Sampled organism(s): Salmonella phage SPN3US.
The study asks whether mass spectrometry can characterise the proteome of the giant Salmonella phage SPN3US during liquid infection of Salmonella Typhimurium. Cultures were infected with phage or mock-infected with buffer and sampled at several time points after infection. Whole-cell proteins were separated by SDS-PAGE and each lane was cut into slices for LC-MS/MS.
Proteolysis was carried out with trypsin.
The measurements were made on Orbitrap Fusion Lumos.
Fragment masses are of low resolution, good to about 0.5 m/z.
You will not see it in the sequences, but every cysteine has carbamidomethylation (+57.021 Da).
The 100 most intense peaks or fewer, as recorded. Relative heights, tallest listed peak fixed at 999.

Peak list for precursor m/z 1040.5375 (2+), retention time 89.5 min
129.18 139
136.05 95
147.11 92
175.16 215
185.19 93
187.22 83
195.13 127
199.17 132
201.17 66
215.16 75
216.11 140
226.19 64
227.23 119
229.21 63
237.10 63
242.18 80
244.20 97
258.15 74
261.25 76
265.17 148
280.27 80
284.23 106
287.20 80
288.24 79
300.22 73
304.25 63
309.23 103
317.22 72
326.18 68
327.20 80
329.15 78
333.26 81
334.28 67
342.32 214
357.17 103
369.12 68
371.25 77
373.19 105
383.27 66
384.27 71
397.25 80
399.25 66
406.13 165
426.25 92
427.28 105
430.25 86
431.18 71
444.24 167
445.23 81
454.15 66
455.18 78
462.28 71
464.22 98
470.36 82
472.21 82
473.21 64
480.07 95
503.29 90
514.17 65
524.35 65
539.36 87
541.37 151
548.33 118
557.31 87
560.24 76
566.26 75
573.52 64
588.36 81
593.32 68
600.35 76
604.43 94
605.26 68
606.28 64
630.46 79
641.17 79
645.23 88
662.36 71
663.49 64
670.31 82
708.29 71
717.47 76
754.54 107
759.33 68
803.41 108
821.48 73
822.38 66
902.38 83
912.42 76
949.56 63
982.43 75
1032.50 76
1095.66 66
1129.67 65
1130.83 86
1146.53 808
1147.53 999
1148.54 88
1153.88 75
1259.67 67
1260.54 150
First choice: YTSQLDLLPFGQLTAQER [firm]
PTMs: none
Chemical formula: C93H146N24O30
Mass error: -1.5 ppm
Share of listed intensity explained: 23%
Observed mass: 2079.060 Da
Order not fixed by the main ion series: Y1-T2, S3-Q4, P9-F10, G11-Q12, A15-Q16
Peak identities:
y1 175.16
y2 304.25
y4 503.29
y5 604.43
y6 717.47
y8 902.38
y10 1146.53
y11 1259.67
y11²⁺ 630.46
b2 265.17
b4 480.07
b5 593.32
b6 708.29
b7 821.48
y2-NH3 287.20
y9-NH3 1032.50
b4-H2O 462.28
b7-H2O 803.41
a2 237.10